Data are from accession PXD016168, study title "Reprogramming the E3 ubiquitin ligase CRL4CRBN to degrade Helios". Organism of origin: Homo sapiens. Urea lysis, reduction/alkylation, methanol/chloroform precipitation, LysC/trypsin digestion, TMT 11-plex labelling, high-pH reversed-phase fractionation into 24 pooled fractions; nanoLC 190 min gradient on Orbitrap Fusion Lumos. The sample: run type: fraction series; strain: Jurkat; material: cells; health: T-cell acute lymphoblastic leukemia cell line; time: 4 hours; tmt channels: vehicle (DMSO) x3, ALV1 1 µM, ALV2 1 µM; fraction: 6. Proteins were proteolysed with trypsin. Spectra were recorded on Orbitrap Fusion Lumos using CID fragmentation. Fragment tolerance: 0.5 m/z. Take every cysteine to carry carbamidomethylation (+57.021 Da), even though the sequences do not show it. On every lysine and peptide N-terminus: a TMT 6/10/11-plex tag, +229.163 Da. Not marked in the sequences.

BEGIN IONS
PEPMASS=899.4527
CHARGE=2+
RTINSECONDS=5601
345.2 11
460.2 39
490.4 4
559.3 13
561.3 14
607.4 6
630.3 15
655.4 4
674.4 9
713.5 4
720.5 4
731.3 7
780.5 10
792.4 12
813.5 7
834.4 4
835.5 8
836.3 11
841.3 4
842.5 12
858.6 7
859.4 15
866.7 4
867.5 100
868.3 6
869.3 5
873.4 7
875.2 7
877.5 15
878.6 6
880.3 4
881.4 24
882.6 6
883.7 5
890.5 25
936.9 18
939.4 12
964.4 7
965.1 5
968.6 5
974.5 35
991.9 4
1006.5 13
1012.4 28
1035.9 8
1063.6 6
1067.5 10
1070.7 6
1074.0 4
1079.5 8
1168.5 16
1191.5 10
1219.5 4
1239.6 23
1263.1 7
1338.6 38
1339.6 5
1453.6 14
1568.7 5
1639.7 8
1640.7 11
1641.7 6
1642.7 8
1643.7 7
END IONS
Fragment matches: 607.4 [y5], 792.4 [y7], 939.4 [y8], 1067.5 [y9], 1168.5 [y10], 1239.6 [y11], 1338.6 [y12], 1453.6 [y13], 345.2 [b1], 460.2 [b2], 559.3 [b3], 630.3 [b4], 731.3 [b5], 859.4 [b6], 1006.5 [b7], 1063.6 [b8], 1191.5 [b9], 841.3 [b6-H2O], 890.5 [precursor-H2O 2+], 1339.6 [y12 isotope]
Putative peptide: DDVATQFGQMTLSR
Match confidence: 0.99
Other candidates: nothing close
PTMs: only the fixed ones | Precursor error: -1.2 ppm | Share of listed intensity explained: 38% | Backbone bonds with an ion: 9 of 13 | From protein: cAMP-regulated phosphoprotein 21 (ARPP21, Q9UBL0) | Residues: 550-563 | Neutral mass: 1796.891 Da | Order not shown by the fragments: M10-R14